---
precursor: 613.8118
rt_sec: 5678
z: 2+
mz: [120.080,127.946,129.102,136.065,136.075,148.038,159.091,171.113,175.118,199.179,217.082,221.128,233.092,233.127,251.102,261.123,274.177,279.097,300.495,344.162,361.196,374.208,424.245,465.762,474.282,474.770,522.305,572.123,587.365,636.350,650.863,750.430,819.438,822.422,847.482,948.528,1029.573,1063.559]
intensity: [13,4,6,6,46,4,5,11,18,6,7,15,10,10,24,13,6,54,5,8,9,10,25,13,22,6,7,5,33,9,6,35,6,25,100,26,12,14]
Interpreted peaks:
175.12 y1
361.20 y2
474.28 y3
587.37 y4
750.43 y5
847.48 y6
424.25 y6(2+)
948.53 y7
474.77 y7(2+)
1063.56 y8
279.10 b2
465.76 y7-H2O(2+)
251.10 a2
217.08 internal DT
233.13 internal PY-CO
261.12 internal PY
374.21 internal PYI
136.08 Imm-Y
159.09 Imm-W
Sequences that fit:
1. YDTPYIIWR [0.99]
Modified residues: none | Chemical formula: C60H83N13O15 | Monoisotopic mass: 1225.6132 Da | From protein: GRAM domain-containing protein 4 (GRAMD4, Q6IC98) | Residues: 386-394 | Precursor neutral mass: 1225.609 Da | Order not shown by the fragments: none

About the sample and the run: Material from Homo sapiens was analysed. Sample conditions: material: retinal pigment epithelium, organelle-enriched fraction; clinical group: no AMD (Minnesota Grading System stage 1). Protease used: trypsin. Data were collected on Orbitrap Fusion Lumos.